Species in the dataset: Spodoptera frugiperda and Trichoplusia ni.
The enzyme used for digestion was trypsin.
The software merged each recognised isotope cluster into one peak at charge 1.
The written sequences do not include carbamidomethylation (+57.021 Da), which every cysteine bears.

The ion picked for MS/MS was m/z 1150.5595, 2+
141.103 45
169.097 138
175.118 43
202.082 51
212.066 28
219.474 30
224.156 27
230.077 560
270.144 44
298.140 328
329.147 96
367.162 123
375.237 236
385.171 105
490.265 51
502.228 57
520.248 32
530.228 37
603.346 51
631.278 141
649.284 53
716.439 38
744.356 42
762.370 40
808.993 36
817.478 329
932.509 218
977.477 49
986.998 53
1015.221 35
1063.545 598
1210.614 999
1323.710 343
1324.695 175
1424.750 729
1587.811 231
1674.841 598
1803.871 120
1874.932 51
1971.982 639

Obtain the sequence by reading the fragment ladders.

The precursor ion (m/z 1150.5595, charge 2+) has a neutral mass of 2299.104 Da.

In the y series, reading runs from the C-terminus and begins at water plus a proton (19.018):
y1 175.118: +156.100 = R
y3 375.237: +200.119 = a mass that would fit L/I + S, or T + V
y4 490.265: +115.028 = D
y5 603.346: +113.081 = L/I
y6 716.439: +113.093 = L/I
y7 817.478: +101.039 = T
y8 932.509: +115.031 = D
y9 1063.545: +131.036 = M
y10 1210.614: +147.069 = F
y11 1323.710: +113.096 = L/I
y12 1424.750: +101.040 = T
y13 1587.811: +163.061 = Y
y14 1674.841: +87.030 = S
y15 1803.871: +129.030 = E
Final y -> MH+: 496.24 = unidentified residues

From a start of one proton (1.007), the b ions read from the N-terminal end:
b2 230.077: +229.070 = a mass that would fit D + N
b3 329.147: +99.070 = V

Across the two ladders, b 329.147 to the complement of y 1803.871: 168.10 = a mass that would fit A + P

Together the steps give [gap 229.070]V[gap 168.10]ESYTLFMDTLLD[gap 200.119]R, with each open stretch written as its mass. L = Leu or Ile.

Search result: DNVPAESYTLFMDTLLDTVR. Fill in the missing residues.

DN accounts for the 229.070 gap (calc. 229.070).
PA accounts for the 168.10 gap (calc. 168.090).
TV accounts for the 200.119 gap (calc. 200.116).
Whole peptide: calculated 2299.104 Da, measured 2299.104.

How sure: high
Fragment annotation: 1210.614 = y10; 1424.750 = y12; 1971.982 = y17; 1063.545 = y9; 1674.841 = y14; 230.077 = b2; 1323.710 = y11; 817.478 = y7; 298.140 = PAE internal; 375.237 = y3; 1587.811 = y13; 932.509 = y8; 169.097 = PA internal; 1803.871 = y15; 385.171 = PAES internal; 329.147 = b3; 649.284 = PAESYT internal; 202.082 = a2; 603.346 = y5; 490.265 = y4; 1874.932 = y16; 977.477 = y17-H2O++; 141.103 = PA-CO internal; 175.118 = y1; 716.439 = y6; 212.066 = b2-H2O